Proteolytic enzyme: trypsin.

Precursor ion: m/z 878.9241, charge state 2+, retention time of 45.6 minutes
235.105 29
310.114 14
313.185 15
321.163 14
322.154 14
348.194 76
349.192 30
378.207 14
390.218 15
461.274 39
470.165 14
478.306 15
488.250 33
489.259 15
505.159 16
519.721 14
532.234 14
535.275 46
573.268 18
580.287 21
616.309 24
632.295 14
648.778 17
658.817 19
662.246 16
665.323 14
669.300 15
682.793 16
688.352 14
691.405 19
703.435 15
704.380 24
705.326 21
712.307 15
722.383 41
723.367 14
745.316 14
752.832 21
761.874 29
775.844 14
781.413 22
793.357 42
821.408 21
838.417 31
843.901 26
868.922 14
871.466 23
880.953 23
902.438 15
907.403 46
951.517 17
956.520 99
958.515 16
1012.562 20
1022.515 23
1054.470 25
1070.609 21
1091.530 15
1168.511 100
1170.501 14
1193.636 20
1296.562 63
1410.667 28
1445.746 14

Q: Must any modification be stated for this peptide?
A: No modifications to list.

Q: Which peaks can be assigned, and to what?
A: y5 (535.275), y7 +EE (793.357), y8 +N (907.403), y9 +F (1054.470), y10 +N (1168.511), y11 +Q (1296.562), y11²⁺ (648.778), y12²⁺ +L (705.326), y13²⁺ +L (761.874), b2 +AY (235.105), b3 +L (348.194), b4 +L (461.274)

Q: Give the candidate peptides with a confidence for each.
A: AYLLQNFNEEGTTEK (very strong)

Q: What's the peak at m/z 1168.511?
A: Assignment for m/z 1168.511: y10, i.e. the last 10 residues (NFNEEGTTEK), charge 1+.

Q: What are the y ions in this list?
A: y5, y7, y8, y9, y10, y11, y12 and y13.

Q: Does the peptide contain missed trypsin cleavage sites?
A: Zero missed sites.